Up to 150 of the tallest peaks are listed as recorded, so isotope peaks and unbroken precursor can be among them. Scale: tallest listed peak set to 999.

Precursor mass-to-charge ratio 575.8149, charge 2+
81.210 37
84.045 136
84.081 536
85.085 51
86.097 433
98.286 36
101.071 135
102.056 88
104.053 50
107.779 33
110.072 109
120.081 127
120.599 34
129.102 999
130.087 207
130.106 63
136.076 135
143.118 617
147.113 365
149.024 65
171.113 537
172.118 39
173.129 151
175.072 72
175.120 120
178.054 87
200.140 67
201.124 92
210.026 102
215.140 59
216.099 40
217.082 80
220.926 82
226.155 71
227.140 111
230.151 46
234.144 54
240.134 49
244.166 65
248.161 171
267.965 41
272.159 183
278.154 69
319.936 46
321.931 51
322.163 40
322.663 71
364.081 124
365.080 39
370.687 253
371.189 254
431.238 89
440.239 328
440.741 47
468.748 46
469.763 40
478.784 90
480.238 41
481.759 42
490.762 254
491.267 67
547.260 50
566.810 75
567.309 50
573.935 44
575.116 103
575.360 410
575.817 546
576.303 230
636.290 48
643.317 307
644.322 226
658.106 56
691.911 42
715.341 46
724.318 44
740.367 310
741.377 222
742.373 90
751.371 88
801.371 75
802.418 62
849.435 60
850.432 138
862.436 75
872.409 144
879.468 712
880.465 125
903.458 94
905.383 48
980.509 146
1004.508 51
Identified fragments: 84.081 [imm(K-NH3)]; 85.085 [imm(K-NH3) M+1]; 86.097 [imm(L/I)]; 129.102 [y(1)-H2O]; 130.087 [y(1)-NH3]; 130.106 [y(1)-H2O M+1]; 136.076 [imm(Y)]; 143.118 [a(2)]; 147.113 [y(1)]; 171.113 [b(2)]; 172.118 [b(2) M+1]; 215.140 [LT internal]; 230.151 [y(2)-H2O]; 244.166 [a(3)]; 248.161 [y(2)]; 272.159 [b(3)]; 431.238 [y(7)-H2O++]; 440.239 [y(7)++]; 440.741 [y(7)++ M+1]; 481.759 [y(8)-H2O++]; 490.762 [y(8)++]; 491.267 [y(8)++ M+1]; 566.810 [precursor-H2O++]; 567.309 [precursor-H2O++ M+1]; 575.817 [precursor++]; 802.418 [b(7)]; 862.436 [y(7)-NH3]; 879.468 [y(7)]; 880.465 [y(7) M+1]; 903.458 [b(8)]; 980.509 [y(8)]; 1004.508 [b(9)]
Shortlist:
1. GLTPNRYTTK (confidence 99%)
Modifications: none; Monoisotopic mass: 1149.6142 Da; Explained intensity: 55%; Backbone bonds with an ion: 5 of 9; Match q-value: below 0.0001; Observed mass: 1149.615 Da

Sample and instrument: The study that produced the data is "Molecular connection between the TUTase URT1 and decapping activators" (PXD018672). The biological source of the sample is Arabidopsis thaliana. Protein digestion was performed with trypsin.